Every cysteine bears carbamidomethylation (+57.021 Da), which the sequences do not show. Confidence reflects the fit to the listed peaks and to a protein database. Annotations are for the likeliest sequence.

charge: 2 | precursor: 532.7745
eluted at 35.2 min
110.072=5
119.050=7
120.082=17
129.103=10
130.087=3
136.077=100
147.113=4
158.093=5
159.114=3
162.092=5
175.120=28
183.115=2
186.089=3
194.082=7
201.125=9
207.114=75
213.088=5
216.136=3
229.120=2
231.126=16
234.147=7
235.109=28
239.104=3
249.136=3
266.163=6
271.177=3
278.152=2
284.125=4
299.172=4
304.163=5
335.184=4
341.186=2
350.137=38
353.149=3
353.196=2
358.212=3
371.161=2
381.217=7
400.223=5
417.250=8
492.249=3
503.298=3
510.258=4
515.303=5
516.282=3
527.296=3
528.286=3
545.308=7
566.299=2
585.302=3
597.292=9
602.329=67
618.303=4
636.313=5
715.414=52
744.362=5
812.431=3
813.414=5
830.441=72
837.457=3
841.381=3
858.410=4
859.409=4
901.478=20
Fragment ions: imm Y (136.08); a2 (207.11); y7 (830.44); y5 (602.33); y6 (715.41); b3 (350.14); y1 (175.12); b2 (235.11); y8 (901.48); int DL-CO (201.13); y3 (417.25); y4 (545.31); y7-NH3 (813.41); y2 (304.16); y1-NH3 (158.09); b7-NH3 (744.36); y3-NH3 (400.22); int LGQ (299.17); y4-H2O (527.30); int GQ (186.09); y5-NH3 (585.30); y7-H2O (812.43); y4-NH3 (528.29); y6^2 (358.21); int DL (229.12)
Peptide call: YADLGQLER (99%)
Formula: C46H73N13O16; Calculated monoisotopic mass: 1063.5298 Da; Precursor error: +4.3 ppm; Matched intensity: 75%; Backbone bonds with an ion: 8 of 8; Species: Homo sapiens

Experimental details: The sample comes from Homo sapiens. The fragments were produced by HCD.